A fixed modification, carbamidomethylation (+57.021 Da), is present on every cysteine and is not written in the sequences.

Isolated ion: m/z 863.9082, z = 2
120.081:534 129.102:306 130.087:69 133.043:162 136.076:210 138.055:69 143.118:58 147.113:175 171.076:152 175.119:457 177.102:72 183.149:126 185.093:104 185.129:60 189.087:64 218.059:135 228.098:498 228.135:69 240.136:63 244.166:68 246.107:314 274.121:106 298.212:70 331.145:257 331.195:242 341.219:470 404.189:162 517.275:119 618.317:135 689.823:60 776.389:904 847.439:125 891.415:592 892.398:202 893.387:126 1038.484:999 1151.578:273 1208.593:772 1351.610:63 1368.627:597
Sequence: TSGLCGLFDGTTINDR
How sure: high
Chemical formula: C71H115N21O27S
Mass error: +1.5 ppm
Observed mass: 1725.802 Da
Ion assignments: 175.119 [y1]; 404.189 [y3]; 517.275 [y4]; 618.317 [y5]; 776.389 [y7]; 891.415 [y8]; 1038.484 [y9]; 1151.578 [y10]; 1208.593 [y11]; 1368.627 [y12]; 189.087 [b2]; 246.107 [b3]; 1351.610 [y12-NH3]; 171.076 [b2-H2O]; 228.098 [b3-H2O]; 218.059 [internal-CG]; 228.135 [internal-IN]; 274.121 [internal-LC]; 331.145 [internal-GLC]; 120.081 [Imm-F]; 133.043 [Imm-C(cam)]

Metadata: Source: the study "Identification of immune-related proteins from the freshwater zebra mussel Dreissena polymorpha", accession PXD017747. The analysed material came from Dreissena polymorpha. The sample was digested using trypsin. Spectrometer: Q Exactive HF.